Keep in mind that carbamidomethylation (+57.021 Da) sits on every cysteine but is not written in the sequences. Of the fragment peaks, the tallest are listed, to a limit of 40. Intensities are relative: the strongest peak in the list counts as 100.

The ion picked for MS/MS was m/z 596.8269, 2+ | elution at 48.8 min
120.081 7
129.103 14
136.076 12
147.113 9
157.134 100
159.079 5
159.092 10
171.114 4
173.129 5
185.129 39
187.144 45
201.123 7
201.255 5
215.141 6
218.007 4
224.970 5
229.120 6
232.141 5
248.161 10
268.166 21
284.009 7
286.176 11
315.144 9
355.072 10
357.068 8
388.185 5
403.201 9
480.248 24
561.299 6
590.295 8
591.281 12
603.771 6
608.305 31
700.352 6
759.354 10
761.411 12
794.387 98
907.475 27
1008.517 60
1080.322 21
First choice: AITLWQMTTK
Match probability: 99%
Next best: none found
Mods: none
Theoretical neutral mass: 1191.6322 Da
Precursor mass error: +5.9 ppm
Cleavages seen: 8 of 9
Protein match: Proto-oncogene serine/threonine-protein kinase mos (MOS, P00540)
Location: 266-275
Taxon: Homo sapiens
Observed mass: 1191.639 Da
Order not fixed by the main ion series: M7-T8
Identified fragments:
129.10,y1-H2O
147.11,y1
157.13,a2
159.09,Imm-W
185.13,b2
187.14,int IT-CO
215.14,int IT
248.16,y2
268.17,b3-H2O
286.18,b3
315.14,int WQ
480.25,y4
561.30,y9++
590.30,y5-H2O
591.28,y5-NH3
608.31,y5
794.39,y6
907.48,y7
1008.52,y8

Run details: Origin (species): Homo sapiens. Ion dissociation was performed by HCD.